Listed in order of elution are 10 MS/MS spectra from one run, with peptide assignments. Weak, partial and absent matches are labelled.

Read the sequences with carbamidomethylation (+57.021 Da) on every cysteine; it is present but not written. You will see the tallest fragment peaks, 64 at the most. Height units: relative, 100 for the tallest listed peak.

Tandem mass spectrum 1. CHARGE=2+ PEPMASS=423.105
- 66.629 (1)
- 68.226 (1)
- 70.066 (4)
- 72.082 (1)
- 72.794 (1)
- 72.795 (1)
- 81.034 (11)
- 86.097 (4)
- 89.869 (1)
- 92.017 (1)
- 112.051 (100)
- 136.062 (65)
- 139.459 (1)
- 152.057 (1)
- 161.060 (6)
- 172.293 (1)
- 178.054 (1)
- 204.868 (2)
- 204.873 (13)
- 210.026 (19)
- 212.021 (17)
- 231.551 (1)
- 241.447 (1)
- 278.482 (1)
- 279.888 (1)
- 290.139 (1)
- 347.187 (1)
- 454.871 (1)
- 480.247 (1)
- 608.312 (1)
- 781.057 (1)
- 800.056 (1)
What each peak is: no assignments
Ranking: unassigned

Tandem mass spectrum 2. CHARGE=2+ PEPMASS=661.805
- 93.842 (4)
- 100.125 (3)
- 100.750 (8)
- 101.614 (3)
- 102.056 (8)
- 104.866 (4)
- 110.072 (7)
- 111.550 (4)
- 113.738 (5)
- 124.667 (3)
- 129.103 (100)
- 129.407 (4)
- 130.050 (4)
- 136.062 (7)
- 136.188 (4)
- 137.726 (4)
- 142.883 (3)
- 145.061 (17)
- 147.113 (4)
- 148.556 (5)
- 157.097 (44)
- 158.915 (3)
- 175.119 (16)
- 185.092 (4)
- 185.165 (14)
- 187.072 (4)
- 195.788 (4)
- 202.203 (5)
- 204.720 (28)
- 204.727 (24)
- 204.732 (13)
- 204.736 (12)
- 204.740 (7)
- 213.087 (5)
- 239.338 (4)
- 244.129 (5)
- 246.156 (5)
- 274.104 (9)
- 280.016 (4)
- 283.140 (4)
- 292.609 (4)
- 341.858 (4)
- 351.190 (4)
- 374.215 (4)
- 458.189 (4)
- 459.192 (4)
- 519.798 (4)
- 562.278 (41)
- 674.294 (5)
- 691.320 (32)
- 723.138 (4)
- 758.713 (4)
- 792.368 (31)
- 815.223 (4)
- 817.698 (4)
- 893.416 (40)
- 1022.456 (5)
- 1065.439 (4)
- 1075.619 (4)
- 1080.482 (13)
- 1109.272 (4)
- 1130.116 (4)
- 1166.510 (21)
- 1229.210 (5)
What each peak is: no assignments
Ranking: unassigned

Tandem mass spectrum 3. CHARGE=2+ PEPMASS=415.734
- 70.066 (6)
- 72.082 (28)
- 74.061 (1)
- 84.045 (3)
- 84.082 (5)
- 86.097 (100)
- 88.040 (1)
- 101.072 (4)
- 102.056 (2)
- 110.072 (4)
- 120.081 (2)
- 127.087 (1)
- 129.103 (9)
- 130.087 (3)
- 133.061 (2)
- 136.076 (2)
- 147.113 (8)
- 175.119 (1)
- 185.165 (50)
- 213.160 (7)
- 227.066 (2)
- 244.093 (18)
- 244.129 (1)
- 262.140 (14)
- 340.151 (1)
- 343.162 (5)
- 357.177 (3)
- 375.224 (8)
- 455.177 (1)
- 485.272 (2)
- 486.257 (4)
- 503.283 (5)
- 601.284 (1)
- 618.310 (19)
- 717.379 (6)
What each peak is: 147.11 y1 +K | 262.14 y2 +D | 375.22 y3 +I | 503.28 y4 +Q | 618.31 y5 +D | 717.38 y6 +V | 213.16 b2 +LV | 129.10 y1-H2O | 130.09 y1-NH3 | 244.13 y2-H2O | 485.27 y4-H2O | 486.26 y4-NH3 | 601.28 y5-NH3 | 185.17 a2 | 244.09 int(DQ) | 343.16 int(VDQ) | 357.18 int(DQI) | 72.08 V immonium | 84.05 Q-NH3 immonium | 84.08 K-NH3 immonium | 86.10 L/I immonium | 88.04 D immonium | 101.07 Q immonium
Ranking:
  LVDQIDK	98%
Modified residues: none | Chemical formula: C36H63N9O13 | Residues whose order the peaks leave open: none

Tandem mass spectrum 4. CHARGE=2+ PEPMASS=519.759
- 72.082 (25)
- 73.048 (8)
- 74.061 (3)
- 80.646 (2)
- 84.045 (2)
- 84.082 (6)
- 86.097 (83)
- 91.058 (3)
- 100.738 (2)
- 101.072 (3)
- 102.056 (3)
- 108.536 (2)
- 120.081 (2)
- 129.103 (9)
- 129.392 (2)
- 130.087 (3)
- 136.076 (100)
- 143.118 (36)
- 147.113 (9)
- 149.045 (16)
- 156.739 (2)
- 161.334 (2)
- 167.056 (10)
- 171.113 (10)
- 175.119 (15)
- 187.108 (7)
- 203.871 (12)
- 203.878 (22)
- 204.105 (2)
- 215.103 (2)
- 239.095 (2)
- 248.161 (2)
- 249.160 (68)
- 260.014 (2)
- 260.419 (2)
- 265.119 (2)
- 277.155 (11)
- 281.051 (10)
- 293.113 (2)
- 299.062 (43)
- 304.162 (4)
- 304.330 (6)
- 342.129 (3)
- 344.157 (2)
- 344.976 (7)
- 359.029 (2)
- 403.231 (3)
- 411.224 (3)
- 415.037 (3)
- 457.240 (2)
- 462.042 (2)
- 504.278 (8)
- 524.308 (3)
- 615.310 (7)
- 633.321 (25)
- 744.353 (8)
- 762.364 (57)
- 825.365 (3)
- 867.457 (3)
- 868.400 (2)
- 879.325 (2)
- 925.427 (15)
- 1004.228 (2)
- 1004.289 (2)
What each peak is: 175.12 y1 +R | 304.16 y2 +E | 403.23 y3 +V | 504.28 y4 +T | 633.32 y5 +E | 762.36 y6 +E | 925.43 y7 +Y | 277.16 b2 +LY | 615.31 y5-H2O | 744.35 y6-H2O | 249.16 a2 | 265.12 int(YE-CO) | 293.11 int(YE) | 72.08 V immonium | 74.06 T immonium | 84.05 E-H2O immonium | 86.10 L/I immonium | 102.06 E immonium | 136.08 Y immonium
Ranking:
  LYEETVER	99%
Modified residues: none | Chemical formula: C45H71N11O17 | Residues whose order the peaks leave open: none

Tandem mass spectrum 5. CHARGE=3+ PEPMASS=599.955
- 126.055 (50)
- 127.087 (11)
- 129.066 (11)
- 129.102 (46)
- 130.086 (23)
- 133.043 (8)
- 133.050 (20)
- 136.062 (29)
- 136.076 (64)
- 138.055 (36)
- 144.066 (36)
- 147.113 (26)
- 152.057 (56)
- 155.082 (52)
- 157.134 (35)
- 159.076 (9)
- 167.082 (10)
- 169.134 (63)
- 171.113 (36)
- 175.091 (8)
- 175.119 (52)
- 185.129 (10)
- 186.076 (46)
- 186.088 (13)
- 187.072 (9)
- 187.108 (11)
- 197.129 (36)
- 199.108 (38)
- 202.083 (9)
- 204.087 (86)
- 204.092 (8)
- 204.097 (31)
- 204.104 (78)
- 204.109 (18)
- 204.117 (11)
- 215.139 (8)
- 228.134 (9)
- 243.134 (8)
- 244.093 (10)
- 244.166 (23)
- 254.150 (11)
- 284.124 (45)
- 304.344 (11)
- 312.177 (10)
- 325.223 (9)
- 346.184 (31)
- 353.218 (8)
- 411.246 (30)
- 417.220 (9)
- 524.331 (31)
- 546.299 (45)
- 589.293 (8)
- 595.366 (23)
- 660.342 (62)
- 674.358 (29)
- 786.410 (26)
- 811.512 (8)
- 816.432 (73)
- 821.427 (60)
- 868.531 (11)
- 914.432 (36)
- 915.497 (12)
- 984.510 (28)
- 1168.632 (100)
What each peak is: no assignments
Ranking: unassigned

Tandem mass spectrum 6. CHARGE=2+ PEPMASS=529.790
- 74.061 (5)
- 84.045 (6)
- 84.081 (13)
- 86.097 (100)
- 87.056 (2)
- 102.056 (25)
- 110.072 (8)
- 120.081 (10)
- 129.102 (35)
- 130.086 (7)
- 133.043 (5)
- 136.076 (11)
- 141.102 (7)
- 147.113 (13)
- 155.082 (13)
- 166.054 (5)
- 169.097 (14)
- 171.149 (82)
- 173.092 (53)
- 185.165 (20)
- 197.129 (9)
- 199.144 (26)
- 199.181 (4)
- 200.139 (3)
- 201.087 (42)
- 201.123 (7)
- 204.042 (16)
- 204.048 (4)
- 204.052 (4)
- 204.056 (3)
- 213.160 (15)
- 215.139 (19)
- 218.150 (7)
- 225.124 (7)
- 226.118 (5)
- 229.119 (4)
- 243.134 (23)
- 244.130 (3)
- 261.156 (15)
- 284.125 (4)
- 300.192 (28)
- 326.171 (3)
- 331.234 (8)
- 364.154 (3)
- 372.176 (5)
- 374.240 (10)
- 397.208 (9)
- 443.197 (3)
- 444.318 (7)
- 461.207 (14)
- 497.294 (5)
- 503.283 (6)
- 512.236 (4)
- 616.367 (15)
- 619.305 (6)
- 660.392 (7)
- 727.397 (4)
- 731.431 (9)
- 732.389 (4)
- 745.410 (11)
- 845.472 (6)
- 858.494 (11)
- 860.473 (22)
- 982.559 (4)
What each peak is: 147.11 y1 +K | 261.16 y2 +N | 374.24 y3 +I | 503.28 y4 +E | 616.37 y5 +L | 745.41 y6 +E | 858.49 y7 +L | 201.09 b2 +AE | 129.10 y1-H2O | 130.09 y1-NH3 | 244.13 y2-NH3 | 727.40 y6-H2O | 173.09 a2 | 372.18 int(ELE) | 84.05 E-H2O immonium | 84.08 K-NH3 immonium | 86.10 L/I immonium | 87.06 N immonium | 102.06 E immonium
Ranking:
  AELELEINK	99%
Modified residues: none | Chemical formula: C46H79N11O17 | Residues whose order the peaks leave open: A1-E2

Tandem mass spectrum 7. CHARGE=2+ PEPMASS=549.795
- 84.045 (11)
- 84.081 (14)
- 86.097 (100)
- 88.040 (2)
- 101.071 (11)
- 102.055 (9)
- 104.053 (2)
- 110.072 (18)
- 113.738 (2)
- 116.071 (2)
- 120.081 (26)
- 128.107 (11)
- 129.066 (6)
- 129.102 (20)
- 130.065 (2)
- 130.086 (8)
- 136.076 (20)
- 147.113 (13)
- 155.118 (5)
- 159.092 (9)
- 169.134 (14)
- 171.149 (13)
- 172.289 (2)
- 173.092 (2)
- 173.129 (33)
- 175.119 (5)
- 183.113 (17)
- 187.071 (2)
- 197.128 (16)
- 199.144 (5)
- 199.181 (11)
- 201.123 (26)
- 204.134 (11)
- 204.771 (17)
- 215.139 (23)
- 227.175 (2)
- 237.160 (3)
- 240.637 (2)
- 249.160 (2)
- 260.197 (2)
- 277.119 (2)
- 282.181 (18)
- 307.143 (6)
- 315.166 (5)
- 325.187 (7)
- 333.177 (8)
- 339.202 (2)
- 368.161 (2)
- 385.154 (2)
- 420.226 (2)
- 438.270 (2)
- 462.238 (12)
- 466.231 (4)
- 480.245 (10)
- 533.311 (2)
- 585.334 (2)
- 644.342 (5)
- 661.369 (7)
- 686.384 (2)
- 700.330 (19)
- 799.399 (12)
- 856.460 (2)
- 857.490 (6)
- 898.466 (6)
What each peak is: 147.11 y1 +K | 260.20 y2 +L | 799.40 y7 | 898.47 y8 +V | 201.12 b2 +SI | 129.10 y1-H2O | 130.09 y1-NH3 | 183.11 b2-H2O | 282.18 b3-H2O | 339.20 b4-H2O | 173.13 a2 | 84.08 K-NH3 immonium | 86.10 L/I immonium | 88.04 D immonium | 120.08 F immonium | 136.08 Y immonium
Ranking:
  SIVGYDGFLK	60%

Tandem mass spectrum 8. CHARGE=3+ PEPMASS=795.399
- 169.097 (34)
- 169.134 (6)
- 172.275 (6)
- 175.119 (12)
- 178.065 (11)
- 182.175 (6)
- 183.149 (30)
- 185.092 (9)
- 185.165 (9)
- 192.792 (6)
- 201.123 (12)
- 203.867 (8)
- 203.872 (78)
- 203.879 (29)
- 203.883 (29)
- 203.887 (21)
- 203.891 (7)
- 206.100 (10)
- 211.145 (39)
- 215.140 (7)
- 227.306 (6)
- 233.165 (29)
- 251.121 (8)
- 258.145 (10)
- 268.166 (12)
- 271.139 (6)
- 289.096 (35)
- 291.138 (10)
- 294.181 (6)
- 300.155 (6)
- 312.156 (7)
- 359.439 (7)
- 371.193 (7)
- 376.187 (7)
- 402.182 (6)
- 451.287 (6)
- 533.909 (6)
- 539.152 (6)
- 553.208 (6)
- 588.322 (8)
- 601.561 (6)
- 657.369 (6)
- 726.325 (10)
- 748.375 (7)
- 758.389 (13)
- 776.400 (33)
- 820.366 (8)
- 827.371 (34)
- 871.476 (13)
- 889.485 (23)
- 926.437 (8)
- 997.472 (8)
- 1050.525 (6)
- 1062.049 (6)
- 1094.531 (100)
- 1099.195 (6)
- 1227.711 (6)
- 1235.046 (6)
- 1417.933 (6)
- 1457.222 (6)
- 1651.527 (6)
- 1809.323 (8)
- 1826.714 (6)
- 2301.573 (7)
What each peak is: no assignments
Ranking: unassigned

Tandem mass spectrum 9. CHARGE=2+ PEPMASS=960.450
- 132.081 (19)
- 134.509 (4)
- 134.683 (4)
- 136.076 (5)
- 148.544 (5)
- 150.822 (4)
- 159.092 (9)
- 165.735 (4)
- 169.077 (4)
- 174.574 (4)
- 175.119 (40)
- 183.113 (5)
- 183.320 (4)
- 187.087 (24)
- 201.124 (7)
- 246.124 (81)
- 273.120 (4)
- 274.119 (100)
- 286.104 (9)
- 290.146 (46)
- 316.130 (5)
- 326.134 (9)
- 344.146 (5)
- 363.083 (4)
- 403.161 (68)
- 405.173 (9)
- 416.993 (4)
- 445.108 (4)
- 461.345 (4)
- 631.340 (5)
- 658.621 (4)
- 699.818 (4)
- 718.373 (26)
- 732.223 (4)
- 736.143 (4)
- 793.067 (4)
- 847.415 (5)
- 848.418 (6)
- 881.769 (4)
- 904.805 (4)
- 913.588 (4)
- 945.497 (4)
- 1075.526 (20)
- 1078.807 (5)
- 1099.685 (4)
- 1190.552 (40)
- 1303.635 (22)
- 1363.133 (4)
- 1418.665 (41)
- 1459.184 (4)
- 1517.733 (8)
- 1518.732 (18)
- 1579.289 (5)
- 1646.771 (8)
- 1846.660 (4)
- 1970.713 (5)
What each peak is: no assignments
Ranking: unassigned

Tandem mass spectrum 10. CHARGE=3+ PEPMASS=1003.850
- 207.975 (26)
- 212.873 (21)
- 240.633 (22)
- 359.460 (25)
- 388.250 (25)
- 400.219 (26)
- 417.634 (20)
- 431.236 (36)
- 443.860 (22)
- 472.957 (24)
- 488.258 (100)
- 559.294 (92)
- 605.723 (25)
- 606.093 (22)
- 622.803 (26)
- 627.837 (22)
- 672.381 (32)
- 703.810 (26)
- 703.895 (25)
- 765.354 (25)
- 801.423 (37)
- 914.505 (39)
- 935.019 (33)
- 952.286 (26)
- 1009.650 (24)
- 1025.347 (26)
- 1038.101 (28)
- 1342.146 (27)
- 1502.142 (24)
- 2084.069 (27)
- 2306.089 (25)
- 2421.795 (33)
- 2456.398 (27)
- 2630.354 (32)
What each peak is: no assignments
Ranking: no confident match

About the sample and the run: Peptides were generated by digestion with trypsin. Source instrument: Q Exactive.